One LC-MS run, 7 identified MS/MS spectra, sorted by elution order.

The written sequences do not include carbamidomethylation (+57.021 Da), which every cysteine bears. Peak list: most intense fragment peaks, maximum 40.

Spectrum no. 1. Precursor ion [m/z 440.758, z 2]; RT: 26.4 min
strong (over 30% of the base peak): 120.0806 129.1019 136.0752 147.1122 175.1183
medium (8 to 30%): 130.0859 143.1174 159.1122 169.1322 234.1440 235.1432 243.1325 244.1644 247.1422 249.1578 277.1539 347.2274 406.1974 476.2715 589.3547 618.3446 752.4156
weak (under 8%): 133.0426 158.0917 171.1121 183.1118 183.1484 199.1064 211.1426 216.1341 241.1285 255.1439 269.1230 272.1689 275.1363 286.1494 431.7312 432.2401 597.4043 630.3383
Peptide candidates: {"KYLELSK": "99%"}
Protein match: PAN2-PAN3 deadenylation complex catalytic subunit Pan2 (Pan2, Q8BGF7)
Protein positions: 1148-1154
Annotation: 129.1019 -> y1-H2O, 130.0859 -> y1-NH3, 136.0752 -> imm(Y), 147.1122 -> y1, 216.1341 -> y2-H2O, 234.1440 -> y2, 275.1363 -> b2-NH3, 347.2274 -> y3, 406.1974 -> int(YLE), 476.2715 -> y4, 589.3547 -> y5, 752.4156 -> y6

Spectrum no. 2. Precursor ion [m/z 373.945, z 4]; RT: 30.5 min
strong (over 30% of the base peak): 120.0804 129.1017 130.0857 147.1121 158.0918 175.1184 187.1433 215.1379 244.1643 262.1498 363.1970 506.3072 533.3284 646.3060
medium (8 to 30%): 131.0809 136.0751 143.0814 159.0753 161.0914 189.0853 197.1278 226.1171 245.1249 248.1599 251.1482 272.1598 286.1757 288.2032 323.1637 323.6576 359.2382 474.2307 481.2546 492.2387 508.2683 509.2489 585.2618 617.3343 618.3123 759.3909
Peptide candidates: {"QLFHHLPQETSR": "90%"}
Protein match: E3 SUMO-protein ligase RanBP2 (Ranbp2, Q9ERU9)
Protein positions: 459-470
Annotation: 120.0804 -> imm(F), 158.0918 -> y1-NH3, 161.0914 -> int(TS-CO), 175.1184 -> y1, 189.0853 -> int(TS), 226.1171 -> int(PQ), 245.1249 -> y2-NH3, 251.1482 -> int(HL), 262.1498 -> y2, 323.6576 -> b5-NH3^2, 363.1970 -> y3, 474.2307 -> y4-H2O, 492.2387 -> y4, 508.2683 -> b4-H2O, 509.2489 -> b4-NH3, 646.3060 -> b5-NH3, 759.3909 -> b6-NH3

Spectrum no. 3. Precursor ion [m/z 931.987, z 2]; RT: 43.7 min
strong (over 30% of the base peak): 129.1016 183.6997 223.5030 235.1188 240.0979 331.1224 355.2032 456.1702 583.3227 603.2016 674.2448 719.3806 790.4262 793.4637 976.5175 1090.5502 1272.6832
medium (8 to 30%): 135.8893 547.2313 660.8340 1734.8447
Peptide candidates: {"SNEFIITQHPLPHTTK": "90%"}
Protein match: Receptor-type tyrosine-protein phosphatase gamma (Ptprg, Q05909)
Protein positions: 1214-1229
Annotation: 129.1016 -> y1-H2O, 331.1224 -> b3, 583.3227 -> y5, 793.4637 -> y7, 1272.6832 -> y11

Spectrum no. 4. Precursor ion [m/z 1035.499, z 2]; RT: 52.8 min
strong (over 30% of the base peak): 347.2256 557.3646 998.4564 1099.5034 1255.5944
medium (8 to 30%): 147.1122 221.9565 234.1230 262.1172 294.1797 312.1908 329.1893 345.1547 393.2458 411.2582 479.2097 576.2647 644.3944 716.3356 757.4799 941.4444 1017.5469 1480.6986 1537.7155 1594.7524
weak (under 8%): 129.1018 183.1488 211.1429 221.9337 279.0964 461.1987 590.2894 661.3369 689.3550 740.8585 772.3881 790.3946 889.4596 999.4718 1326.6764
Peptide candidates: {"NFTLGGPGAGVTGPGASGGGEGPR": "90%"}
Protein match: E3 SUMO-protein ligase EGR2 (Egr2, P08152)
Protein positions: 270-293
Annotation: 234.1230 -> a2, 262.1172 -> b2, 329.1893 -> y3, 345.1547 -> b3-H2O, 590.2894 -> b6, 716.3356 -> y8, 740.8585 -> y18^2, 941.4444 -> y11, 998.4564 -> y12, 1099.5034 -> y13, 1255.5944 -> y15, 1480.6986 -> y18, 1537.7155 -> y19, 1594.7524 -> y20

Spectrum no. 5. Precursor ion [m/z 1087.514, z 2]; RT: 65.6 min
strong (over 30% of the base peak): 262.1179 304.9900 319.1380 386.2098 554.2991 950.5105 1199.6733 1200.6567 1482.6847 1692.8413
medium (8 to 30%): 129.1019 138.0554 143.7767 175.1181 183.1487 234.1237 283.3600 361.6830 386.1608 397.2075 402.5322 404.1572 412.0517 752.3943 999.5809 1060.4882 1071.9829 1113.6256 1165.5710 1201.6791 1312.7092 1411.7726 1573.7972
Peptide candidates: {"NFGYPLGEMSQPTPTPAPGGR": "90%"}
Protein match: TGF-beta-activated kinase 1 and MAP3K7-binding protein 1 (Tab1, Q8CF89)
Protein positions: 364-384
Annotation: 175.1181 -> y1, 234.1237 -> a2, 262.1179 -> b2, 319.1380 -> b3, 386.2098 -> y4, 397.2075 -> int(PLGE), 554.2991 -> y6, 752.3943 -> y8, 950.5105 -> y10, 1165.5710 -> y12, 1482.6847 -> y15, 1692.8413 -> y17

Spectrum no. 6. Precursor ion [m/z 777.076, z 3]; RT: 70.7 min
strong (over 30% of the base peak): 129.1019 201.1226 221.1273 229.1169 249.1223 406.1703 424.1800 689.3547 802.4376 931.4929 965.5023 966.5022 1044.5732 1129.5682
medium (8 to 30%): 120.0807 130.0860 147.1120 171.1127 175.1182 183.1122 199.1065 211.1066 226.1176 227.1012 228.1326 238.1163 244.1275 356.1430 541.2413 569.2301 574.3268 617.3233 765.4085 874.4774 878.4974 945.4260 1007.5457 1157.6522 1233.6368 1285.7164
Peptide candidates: {"EVLDKNDMVQLLGPRPFTEK": "90%"}
Protein match: Mitochondrial inner membrane m-AAA protease component AFG3L2 (Afg3l2, Q8JZQ2)
Protein positions: 733-752
Annotation: 120.0807 -> imm(F), 129.1019 -> y1-H2O, 130.0860 -> y1-NH3, 147.1120 -> y1, 201.1226 -> a2, 211.1066 -> b2-H2O, 229.1169 -> b2, 874.4774 -> y7, 931.4929 -> y8, 945.4260 -> b8, 1044.5732 -> y9, 1157.6522 -> y10, 1285.7164 -> y11

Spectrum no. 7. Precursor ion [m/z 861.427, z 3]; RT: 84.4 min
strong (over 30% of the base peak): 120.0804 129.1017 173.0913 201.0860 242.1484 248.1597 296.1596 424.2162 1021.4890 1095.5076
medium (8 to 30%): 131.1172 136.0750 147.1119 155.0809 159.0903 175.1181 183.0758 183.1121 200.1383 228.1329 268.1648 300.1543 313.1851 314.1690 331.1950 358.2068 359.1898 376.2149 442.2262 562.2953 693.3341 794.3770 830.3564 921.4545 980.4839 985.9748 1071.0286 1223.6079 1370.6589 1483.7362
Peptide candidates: {"EALQVAEAGTELFKDSVTMWQTK": "99%"}
Protein match: U3 small nucleolar RNA-associated protein 6 homolog (Utp6, Q8VCY6)
Protein positions: 388-410
Annotation: 120.0804 -> imm(F), 129.1017 -> y1-H2O, 147.1119 -> y1, 159.0903 -> imm(W), 173.0913 -> a2, 183.0758 -> b2-H2O, 200.1383 -> int(QV-CO), 201.0860 -> b2, 228.1329 -> int(QV), 242.1484 -> int(LQ), 248.1597 -> y2, 296.1596 -> b3-H2O, 300.1543 -> int(VAE), 313.1851 -> int(ALQ), 314.1690 -> b3, 358.2068 -> y3-H2O, 359.1898 -> y3-NH3, 376.2149 -> y3, 424.2162 -> b4-H2O, 442.2262 -> b4, 562.2953 -> y4, 693.3341 -> y5, 794.3770 -> y6, 921.4545 -> y16^2, 980.4839 -> y8, 985.9748 -> y17^2, 1021.4890 -> y18^2, 1071.0286 -> y19^2, 1095.5076 -> y9, 1223.6079 -> y10, 1370.6589 -> y11, 1483.7362 -> y12

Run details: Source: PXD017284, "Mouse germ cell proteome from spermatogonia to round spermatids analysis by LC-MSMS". Sample source (organism): Mus musculus. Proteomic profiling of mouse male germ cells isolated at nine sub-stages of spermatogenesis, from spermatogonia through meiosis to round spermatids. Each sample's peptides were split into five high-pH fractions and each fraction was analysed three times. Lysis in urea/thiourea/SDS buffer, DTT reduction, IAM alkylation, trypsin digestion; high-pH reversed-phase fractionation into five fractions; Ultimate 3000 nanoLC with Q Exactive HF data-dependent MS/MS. Conditions of this sample: material: male germ cells; fraction: fraction 3. Proteolysis was carried out with trypsin. Instrument: Q Exactive HF; fragmentation: HCD.